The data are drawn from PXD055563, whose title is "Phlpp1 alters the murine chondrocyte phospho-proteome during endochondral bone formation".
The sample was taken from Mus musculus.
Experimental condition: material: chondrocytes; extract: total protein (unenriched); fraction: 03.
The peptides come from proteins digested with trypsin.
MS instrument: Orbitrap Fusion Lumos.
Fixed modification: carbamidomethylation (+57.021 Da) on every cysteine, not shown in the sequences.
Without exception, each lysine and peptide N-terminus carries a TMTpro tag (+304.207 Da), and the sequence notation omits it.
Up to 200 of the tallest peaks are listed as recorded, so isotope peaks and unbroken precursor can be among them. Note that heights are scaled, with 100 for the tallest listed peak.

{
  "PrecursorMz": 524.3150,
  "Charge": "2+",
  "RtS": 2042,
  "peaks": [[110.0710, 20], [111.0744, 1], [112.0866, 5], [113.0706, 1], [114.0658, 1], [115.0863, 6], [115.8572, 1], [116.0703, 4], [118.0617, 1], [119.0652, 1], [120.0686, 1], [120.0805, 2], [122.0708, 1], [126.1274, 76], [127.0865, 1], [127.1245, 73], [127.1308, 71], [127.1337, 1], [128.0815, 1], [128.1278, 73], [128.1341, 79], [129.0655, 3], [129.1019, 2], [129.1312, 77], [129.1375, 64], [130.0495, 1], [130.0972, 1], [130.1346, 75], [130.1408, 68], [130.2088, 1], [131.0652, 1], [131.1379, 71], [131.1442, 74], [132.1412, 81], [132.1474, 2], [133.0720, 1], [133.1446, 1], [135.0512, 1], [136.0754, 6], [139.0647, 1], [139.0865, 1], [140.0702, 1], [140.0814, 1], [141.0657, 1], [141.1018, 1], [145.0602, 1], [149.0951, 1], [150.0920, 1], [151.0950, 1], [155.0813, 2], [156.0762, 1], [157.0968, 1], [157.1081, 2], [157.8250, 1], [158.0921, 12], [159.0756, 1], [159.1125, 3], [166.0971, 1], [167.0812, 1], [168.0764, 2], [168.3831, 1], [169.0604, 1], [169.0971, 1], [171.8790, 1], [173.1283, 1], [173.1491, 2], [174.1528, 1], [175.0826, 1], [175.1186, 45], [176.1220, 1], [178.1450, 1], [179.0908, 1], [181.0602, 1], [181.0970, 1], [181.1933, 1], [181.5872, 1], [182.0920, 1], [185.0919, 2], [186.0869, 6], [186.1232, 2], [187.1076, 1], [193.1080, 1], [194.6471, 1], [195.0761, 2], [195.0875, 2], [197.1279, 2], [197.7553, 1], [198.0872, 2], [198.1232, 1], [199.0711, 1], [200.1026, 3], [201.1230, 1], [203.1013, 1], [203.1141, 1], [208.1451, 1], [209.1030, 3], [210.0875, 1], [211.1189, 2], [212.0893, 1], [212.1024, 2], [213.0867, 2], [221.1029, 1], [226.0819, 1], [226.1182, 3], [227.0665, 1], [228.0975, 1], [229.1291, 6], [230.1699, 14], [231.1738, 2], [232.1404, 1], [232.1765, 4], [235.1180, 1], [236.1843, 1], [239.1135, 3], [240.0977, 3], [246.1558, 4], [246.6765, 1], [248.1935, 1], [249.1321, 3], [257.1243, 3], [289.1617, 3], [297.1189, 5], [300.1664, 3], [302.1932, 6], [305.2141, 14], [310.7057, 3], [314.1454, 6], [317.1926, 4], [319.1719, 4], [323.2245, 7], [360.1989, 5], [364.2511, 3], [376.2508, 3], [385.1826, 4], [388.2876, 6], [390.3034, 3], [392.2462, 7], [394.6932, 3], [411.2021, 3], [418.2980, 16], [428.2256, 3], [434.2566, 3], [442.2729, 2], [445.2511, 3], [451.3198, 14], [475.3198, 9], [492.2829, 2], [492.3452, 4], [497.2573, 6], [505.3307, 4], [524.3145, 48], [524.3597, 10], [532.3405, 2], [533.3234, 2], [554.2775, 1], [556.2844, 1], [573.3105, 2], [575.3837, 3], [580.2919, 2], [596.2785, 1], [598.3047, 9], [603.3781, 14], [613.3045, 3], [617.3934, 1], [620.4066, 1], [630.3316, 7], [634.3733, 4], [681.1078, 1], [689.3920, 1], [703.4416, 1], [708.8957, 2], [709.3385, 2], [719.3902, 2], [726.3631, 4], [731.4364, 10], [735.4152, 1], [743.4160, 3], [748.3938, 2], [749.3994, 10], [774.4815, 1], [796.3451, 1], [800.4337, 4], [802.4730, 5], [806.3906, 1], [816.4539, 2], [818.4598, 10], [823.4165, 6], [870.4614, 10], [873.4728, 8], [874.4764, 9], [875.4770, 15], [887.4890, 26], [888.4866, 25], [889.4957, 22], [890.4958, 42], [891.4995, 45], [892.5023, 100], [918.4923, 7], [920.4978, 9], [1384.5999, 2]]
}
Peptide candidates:
  LGQQAAR	0.99
Formula: C38[13C]7H79N13[15N]2O13
Error: -0.3 ppm
Matched intensity: 62%
Bonds covered: 6 of 6
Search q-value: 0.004
Source protein: Centrosomal protein of 131 kDa (Cep131, Q62036)
Location: 784-790
Taxon: Mus musculus
Neutral mass: 1046.615 Da
Annotation: 112.0866 = imm R-NH3 | 126.1274 = tag reporter | 127.1245 = tag reporter | 127.1308 = tag reporter | 127.1337 = tag reporter | 128.1278 = tag reporter | 128.1341 = tag reporter | 129.1312 = tag reporter | 129.1375 = tag reporter | 130.1346 = tag reporter | 130.1408 = tag reporter | 131.1379 = tag reporter | 131.1442 = tag reporter | 132.1412 = tag reporter | 132.1474 = tag reporter | 133.1446 = tag reporter | 157.1081 = y1-H2O | 158.0921 = y1-NH3 | 175.1186 = y1 | 176.1220 = y1 M+1 | 229.1291 = y2-NH3 | 246.1558 = y2 | 300.1664 = y3-NH3 | 305.2141 = cleaved tag | 314.1454 = internal GQQ | 317.1926 = y3 | 385.1826 = internal GQQA | 390.3034 = a1 | 418.2980 = b1 | 428.2256 = y4-NH3 | 445.2511 = y4 | 475.3198 = b2 | 524.3145 = precursor^2 | 556.2844 = y5-NH3 | 573.3105 = y5 | 575.3837 = a3 | 603.3781 = b3 | 613.3045 = y6-NH3 | 630.3316 = y6 | 703.4416 = a4 | 731.4364 = b4 | 774.4815 = a5 | 802.4730 = b5